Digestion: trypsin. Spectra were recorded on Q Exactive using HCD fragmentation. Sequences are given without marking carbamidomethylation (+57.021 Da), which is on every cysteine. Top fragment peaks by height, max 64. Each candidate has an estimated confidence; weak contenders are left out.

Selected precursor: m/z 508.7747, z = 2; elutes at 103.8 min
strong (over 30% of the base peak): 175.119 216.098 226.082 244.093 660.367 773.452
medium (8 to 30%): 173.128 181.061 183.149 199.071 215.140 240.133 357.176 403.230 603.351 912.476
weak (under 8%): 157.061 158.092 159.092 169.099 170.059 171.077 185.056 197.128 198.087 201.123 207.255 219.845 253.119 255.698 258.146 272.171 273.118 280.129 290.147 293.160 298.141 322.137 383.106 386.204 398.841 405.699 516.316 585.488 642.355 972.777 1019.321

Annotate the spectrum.
175.12 -> y1, 290.15 -> y2, 403.23 -> y3, 516.32 -> y4, 603.35 -> y5, 660.37 -> y6, 773.45 -> y7, 244.09 -> b2, 357.18 -> b3, 158.09 -> y1-NH3, 273.12 -> y2-NH3, 386.20 -> y3-NH3, 642.36 -> y6-H2O, 226.08 -> b2-H2O, 216.10 -> a2, 173.13 -> internal-SI-CO, 201.12 -> internal-SI, 240.13 -> internal-LGS-H2O, 258.15 -> internal-LGS

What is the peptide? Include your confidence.
1) NELGSILDR [very high, 99%]

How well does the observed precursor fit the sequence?
We calculate m/z 508.7722, so the error is +4.9 ppm.

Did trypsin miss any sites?
None present.

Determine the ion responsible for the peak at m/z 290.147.
Identity of m/z 290.147: y2 - the last 2 residues (DR), charge 1+.